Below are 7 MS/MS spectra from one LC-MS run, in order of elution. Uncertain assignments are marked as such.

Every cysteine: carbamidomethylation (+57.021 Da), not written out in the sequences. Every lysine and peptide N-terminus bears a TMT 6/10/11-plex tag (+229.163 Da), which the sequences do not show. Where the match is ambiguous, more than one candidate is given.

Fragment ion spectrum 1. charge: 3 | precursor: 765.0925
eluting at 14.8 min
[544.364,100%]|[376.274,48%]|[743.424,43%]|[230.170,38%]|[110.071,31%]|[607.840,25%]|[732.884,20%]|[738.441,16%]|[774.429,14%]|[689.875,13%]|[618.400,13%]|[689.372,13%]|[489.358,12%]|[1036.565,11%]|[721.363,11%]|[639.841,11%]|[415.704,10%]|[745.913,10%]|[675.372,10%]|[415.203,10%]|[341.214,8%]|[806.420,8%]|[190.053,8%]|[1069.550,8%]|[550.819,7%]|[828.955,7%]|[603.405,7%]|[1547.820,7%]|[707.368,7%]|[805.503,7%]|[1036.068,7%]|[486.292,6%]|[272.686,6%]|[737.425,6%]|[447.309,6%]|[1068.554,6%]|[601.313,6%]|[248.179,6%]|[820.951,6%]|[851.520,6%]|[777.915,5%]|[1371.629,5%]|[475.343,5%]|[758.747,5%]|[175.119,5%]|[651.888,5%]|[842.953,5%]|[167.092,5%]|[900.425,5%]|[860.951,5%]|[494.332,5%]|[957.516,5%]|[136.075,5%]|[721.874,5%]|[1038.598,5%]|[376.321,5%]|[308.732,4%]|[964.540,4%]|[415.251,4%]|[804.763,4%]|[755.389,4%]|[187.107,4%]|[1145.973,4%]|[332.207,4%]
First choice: M[Oxidation]KETAENYLGHPAK as its M+1 isotope
How sure: secure
Alternatives: none close
Neutral mass: 2292.256 Da (M+1 peak)
Fragment matches: 544.364 y3 | 376.274 y1 | 743.424 precursor-CH4SO(3+) | 230.170 cleaved tag | 110.071 immonium H | 738.441 y5 | 721.363 b8(2+) | 639.841 b7(2+) | 341.214 y4(2+) | 806.420 b10(2+) | 272.686 y3(2+) | 447.309 y2 | 851.520 y6 | 777.915 b9(2+) | 758.747 precursor-H2O(3+) | 136.075 immonium Y | 964.540 b4

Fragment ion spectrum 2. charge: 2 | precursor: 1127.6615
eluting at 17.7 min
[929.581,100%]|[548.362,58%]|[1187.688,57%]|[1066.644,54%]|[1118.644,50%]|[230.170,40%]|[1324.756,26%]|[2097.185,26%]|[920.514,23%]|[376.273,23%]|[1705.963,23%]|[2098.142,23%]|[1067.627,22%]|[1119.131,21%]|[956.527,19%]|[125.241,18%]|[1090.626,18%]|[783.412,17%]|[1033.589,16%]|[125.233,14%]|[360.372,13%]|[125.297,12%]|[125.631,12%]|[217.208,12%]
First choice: IKNDHPGLSIGDTAK as its M+1 isotope
How sure: secure
Alternatives: none close
Neutral mass: 2253.308 Da (M+1 peak)
Fragment matches: 929.581 b4 | 548.362 y3 | 1187.688 y10 | 1066.644 b5 | 1118.644 precursor-NH3(2+) | 230.170 cleaved tag | 1324.756 y11 | 920.514 y7 | 376.273 y1 | 1705.963 b12 | 1090.626 y9 | 1033.589 y8

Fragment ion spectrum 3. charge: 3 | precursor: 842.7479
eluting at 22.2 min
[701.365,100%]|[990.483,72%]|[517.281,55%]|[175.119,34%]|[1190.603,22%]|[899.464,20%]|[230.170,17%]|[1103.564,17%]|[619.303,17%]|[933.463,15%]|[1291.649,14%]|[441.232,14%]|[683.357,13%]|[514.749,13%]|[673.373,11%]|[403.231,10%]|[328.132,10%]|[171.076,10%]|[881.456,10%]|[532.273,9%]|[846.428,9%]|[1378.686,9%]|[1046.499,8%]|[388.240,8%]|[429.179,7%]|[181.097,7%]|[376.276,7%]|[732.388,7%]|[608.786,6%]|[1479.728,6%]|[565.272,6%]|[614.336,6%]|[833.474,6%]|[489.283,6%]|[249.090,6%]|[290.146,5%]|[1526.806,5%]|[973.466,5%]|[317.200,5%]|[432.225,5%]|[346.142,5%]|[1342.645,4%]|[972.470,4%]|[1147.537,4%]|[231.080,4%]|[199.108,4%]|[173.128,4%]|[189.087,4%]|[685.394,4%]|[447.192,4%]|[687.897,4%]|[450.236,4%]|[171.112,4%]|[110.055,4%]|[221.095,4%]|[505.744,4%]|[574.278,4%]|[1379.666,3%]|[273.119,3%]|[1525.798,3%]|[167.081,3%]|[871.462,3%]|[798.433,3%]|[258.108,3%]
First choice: SAEPSPTM[Oxidation]TSTSLGSNLSELDR as its M+1 isotope
How sure: secure
Alternatives: none close
Neutral mass: 2525.222 Da (M+1 peak)
Fragment matches: 701.365 b5 | 990.483 y9 | 517.281 b3 | 175.119 y1 | 1190.603 y11 | 899.464 b7 | 230.170 cleaved tag | 1103.564 y10 | 619.303 y5 | 933.463 y8 | 1291.649 y12 | 683.357 b5-H2O | 673.373 a5 | 403.231 y3 | 328.132 int PTM[Oxidation]-H2O | 171.076 int TS-H2O | 881.456 b7-H2O | 532.273 y4 | 846.428 y7 | 1378.686 y13 | 1046.499 b8 | 388.240 b2 | 181.097 int PT-H2O | 732.388 y6 | 1479.728 y14 | 614.336 b4 | 489.283 a3 | 249.090 int TM[Oxidation] | 290.146 y2 | 973.466 y9-NH3 | 317.200 b1 | 346.142 int PTM[Oxidation] | 972.470 y9-H2O | 1147.537 b9 | 231.080 int TM[Oxidation]-H2O | 199.108 int PT | 189.087 int TS | 447.192 int PTM[Oxidation]T | 171.112 int LG | 221.095 int TM[Oxidation]-CO | 273.119 y2-NH3

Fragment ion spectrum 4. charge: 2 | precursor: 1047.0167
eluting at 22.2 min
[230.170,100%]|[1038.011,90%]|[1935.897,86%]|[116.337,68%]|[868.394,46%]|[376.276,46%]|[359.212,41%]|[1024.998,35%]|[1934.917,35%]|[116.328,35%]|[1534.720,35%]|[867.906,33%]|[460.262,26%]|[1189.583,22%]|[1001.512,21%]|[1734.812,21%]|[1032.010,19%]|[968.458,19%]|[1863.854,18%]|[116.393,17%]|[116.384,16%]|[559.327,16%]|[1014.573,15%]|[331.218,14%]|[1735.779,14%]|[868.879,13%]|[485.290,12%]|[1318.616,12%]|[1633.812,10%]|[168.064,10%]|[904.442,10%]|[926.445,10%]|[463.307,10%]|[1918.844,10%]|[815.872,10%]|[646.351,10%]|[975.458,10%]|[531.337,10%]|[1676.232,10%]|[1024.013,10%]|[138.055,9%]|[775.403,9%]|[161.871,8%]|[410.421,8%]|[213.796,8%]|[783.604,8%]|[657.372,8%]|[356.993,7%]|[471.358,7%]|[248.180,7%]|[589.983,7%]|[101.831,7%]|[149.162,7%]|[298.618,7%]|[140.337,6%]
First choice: ETVSEESNVMCLSK, carrying a sodium ion in place of a proton (+21.982 Da) at an undetermined site
How sure: probable
Alternatives: none close
Neutral mass: 2092.019 Da
Fragment matches: 230.170 cleaved tag | 1038.011 precursor-H2O(2+) | 376.276 y1 | 359.212 b1 | 1534.720 y11 | 867.906 y13(2+) | 460.262 b2 | 1734.812 y13 | 559.327 b3 | 331.218 a1 | 1318.616 y9 | 926.445 b6 | 463.307 y2 | 646.351 b4 | 531.337 a3 | 775.403 b5

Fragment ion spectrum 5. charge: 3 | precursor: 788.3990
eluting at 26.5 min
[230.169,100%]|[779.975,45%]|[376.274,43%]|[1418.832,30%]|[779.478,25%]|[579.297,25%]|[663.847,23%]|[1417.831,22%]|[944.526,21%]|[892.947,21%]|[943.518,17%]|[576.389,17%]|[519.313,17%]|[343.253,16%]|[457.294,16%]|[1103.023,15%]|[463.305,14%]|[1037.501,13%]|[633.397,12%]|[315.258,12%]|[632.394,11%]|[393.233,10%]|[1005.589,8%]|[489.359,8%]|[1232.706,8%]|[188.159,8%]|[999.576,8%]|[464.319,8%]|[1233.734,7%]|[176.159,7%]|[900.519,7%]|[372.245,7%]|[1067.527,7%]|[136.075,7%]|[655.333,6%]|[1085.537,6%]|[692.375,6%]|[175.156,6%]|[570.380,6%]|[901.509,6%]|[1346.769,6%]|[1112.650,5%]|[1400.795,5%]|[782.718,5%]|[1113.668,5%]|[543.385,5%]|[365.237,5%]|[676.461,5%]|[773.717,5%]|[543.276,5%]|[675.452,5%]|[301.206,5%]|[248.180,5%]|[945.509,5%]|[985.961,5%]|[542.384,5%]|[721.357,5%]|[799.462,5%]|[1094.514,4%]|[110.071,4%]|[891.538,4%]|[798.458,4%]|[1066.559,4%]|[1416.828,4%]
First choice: YADLTEDQLPTCESLK with a sodium ion in place of a proton (+21.982 Da); the site is not settled
How sure: probable
Alternatives: none close
Neutral mass: 2362.175 Da
Fragment matches: 230.169 cleaved tag | 376.274 y1 | 579.297 b3 | 663.847 y9(2+) | 892.947 y13(2+) | 576.389 y3 | 1037.501 b7 | 393.233 b1 | 489.359 y2 | 1067.527 y7-H2O | 136.075 immonium Y | 655.333 y9-NH3(2+) | 1085.537 y7 | 692.375 b4 | 782.718 precursor-NH3(3+) | 365.237 a1 | 543.276 y7(2+) | 721.357 y10(2+)

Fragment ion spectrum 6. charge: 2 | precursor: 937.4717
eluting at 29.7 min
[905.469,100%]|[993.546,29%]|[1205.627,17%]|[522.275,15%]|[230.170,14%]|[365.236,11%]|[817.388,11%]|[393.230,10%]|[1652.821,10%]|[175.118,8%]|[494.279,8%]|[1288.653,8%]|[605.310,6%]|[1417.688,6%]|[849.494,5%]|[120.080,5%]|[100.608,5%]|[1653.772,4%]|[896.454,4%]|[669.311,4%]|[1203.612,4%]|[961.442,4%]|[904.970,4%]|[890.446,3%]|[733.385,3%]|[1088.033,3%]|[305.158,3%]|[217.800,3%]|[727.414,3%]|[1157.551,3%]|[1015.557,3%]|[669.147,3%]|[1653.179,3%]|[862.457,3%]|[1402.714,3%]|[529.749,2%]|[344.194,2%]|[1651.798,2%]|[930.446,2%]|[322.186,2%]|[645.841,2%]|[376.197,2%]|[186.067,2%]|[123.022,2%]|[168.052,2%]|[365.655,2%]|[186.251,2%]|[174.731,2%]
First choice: YEM[Oxidation]PN[Deamidated]GSPVFIAFR
How sure: probable
Alternatives: none close
Error: +0.3 ppm
Neutral mass: 1872.929 Da
Fragment matches: 905.469 precursor-CH4SO(2+) | 993.546 y9 | 1205.627 y11 | 522.275 b2 | 230.170 cleaved tag | 365.236 a1 | 817.388 b5-CH4SO | 393.230 b1 | 175.118 y1 | 494.279 a2 | 605.310 b3-CH4SO | 849.494 y7 | 120.080 immonium F | 669.311 b3 | 961.442 b7-CH4SO | 305.158 y2-NH3 | 344.194 int PVF | 322.186 y2 | 376.197 y3-NH3

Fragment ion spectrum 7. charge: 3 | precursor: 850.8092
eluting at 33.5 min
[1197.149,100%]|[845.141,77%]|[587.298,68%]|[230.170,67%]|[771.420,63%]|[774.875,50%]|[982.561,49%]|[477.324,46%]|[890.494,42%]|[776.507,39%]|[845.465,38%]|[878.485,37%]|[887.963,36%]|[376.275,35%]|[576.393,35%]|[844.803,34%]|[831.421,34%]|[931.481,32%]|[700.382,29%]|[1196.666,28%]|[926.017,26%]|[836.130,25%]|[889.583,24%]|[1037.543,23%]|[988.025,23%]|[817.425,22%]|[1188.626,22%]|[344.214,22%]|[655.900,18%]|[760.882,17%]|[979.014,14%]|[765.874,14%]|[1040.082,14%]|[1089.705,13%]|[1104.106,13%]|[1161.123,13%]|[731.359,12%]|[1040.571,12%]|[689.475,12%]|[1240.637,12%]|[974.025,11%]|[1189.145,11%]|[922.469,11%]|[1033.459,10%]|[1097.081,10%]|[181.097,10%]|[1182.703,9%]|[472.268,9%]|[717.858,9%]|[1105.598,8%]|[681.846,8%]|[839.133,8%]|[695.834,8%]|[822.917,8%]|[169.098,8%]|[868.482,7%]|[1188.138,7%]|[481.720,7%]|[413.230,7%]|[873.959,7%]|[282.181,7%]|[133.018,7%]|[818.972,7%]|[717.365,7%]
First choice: unknown
Neutral mass: 2549.406 Da

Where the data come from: Material from Gallus gallus was analysed. The study examines how reticuloendotheliosis virus infection changes the proteome of the chicken bursa of Fabricius over time. Uninfected control chickens were compared with chickens 7, 14, 21 and 28 days after intraperitoneal infection, three chickens per group, using TMT labelling with all groups pooled in each multiplexed set. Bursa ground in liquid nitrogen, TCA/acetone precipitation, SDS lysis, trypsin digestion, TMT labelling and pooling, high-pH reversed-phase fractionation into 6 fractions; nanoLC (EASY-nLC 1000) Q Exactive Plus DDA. Conditions of this sample: strain: specific-pathogen-free chicken; material: bursa of Fabricius; fraction: 5. Proteins were proteolysed with trypsin. Mass spectrometer: Q Exactive Plus. Fragmentation method: HCD.